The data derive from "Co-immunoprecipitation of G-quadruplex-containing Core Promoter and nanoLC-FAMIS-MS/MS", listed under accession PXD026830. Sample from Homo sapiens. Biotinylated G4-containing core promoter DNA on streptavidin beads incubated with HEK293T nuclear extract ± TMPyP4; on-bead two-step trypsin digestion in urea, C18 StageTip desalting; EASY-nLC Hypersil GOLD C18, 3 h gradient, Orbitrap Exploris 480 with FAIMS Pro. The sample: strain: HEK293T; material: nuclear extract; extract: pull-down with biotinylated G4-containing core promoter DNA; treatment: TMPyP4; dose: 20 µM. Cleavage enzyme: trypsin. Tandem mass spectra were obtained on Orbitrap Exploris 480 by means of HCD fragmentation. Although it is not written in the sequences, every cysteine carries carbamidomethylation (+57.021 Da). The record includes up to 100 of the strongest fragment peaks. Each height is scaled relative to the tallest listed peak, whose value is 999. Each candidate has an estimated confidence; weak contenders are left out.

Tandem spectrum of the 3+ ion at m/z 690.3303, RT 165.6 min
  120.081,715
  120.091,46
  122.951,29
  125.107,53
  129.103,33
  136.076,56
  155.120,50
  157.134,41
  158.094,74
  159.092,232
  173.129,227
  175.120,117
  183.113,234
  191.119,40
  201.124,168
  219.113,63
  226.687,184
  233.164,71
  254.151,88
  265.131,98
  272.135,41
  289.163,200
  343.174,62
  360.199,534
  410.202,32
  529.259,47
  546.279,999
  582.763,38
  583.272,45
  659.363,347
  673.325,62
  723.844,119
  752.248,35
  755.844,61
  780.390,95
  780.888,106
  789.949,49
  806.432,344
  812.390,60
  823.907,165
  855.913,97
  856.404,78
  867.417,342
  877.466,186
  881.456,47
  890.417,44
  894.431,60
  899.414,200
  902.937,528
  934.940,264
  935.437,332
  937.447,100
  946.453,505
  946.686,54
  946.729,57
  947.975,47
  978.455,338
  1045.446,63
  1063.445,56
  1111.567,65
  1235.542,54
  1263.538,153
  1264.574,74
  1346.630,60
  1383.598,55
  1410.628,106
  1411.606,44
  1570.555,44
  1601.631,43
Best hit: LSASSLTM[Oxidation]ESFAFLWAGGR plus a sodium ion in place of a proton (+21.982 Da), site not determined - fairly confident, 90%
Interpreted peaks: 546.279 = y5, 120.081 = immonium F, 360.199 = y4, 902.937 = y17-64^2, 946.453 = y18-64^2, 659.363 = y6, 806.432 = y7, 867.417 = y16-64^2, 978.455 = y18^2, 935.437 = y17^2 iso1, 934.940 = y17^2, 183.113 = b2-18, 159.092 = immonium W, 173.129 = a2, 899.414 = y16^2, 289.163 = y3, 877.466 = y8, 201.124 = b2, 823.907 = y15-64^2, 723.844 = y13-64^2, 175.120 = y1, 780.888 = y14-64^2 iso1, 1410.628 = b13, 265.131 = y5-17^2, 855.913 = y15^2, 780.390 = y14-64^2, 254.151 = b3-18, 158.094 = y1-17, 1111.567 = y10, 219.113 = internal FA, 1045.446 = b10, 343.174 = y4-17, 755.844 = y13^2, 812.390 = y14^2, 1346.630 = b13-64, 529.259 = y5-17, 890.417 = y16-18^2, 272.135 = y3-17, 191.119 = internal FA-28